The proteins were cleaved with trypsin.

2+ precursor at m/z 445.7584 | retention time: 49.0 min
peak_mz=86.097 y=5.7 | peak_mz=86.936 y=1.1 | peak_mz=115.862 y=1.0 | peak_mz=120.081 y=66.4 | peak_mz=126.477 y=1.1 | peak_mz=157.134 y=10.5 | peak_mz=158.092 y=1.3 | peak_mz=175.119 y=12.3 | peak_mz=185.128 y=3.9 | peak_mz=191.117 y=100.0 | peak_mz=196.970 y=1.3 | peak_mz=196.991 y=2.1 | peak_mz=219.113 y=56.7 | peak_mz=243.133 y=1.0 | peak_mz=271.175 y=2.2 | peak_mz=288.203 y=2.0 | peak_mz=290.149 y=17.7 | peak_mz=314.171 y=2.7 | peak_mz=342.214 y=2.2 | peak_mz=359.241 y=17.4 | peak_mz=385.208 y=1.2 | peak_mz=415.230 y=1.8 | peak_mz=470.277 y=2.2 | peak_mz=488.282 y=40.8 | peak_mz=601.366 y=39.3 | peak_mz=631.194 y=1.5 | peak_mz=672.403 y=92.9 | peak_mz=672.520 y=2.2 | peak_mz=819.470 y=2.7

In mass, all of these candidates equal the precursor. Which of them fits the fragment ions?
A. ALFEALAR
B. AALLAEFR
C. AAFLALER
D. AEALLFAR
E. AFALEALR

Selected: E, AFALEALR.

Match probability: 0.99
Explained peaks: 86.097 = immonium L/I | 120.081 = immonium F | 157.134 = internal-AL-CO | 158.092 = y1-NH3 | 175.119 = y1 | 185.128 = internal-AL | 191.117 = a2 | 219.113 = b2 | 243.133 = internal-LE | 271.175 = y2-NH3 | 288.203 = y2 | 290.149 = b3 | 314.171 = internal-ALE | 342.214 = y3-NH3 | 359.241 = y3 | 385.208 = internal-ALEA | 488.282 = y4 | 601.366 = y5 | 672.403 = y6 | 819.470 = y7